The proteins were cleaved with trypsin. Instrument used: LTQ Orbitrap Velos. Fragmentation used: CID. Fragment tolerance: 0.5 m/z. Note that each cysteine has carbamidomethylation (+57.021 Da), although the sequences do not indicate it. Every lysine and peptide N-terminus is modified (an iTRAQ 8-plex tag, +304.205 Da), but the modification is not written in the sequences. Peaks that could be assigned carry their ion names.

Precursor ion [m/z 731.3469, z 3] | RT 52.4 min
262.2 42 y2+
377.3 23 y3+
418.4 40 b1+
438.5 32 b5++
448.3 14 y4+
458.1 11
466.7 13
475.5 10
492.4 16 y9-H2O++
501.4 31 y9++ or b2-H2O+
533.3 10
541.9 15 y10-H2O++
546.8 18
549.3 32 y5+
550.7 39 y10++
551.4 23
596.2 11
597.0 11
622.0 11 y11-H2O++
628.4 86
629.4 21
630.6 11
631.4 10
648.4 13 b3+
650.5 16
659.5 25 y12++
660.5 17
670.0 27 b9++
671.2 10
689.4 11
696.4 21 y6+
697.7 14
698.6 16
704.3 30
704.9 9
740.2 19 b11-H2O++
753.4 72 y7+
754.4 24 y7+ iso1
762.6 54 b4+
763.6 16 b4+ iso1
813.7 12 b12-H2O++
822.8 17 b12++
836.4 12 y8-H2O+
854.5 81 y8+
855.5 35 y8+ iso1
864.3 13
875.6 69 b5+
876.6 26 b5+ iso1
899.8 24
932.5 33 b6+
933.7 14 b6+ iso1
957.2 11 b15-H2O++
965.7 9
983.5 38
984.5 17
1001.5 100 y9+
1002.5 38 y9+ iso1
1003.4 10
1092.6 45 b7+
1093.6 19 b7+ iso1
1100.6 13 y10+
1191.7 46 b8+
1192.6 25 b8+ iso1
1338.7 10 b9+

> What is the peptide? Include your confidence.
ITENIGCVM(+15.99)TGM(+15.99)TADSR [99%]

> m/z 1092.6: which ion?
You are looking at b7+ at m/z 1092.6, which corresponds to the first 7 residues (ITENIGC), charge 1+.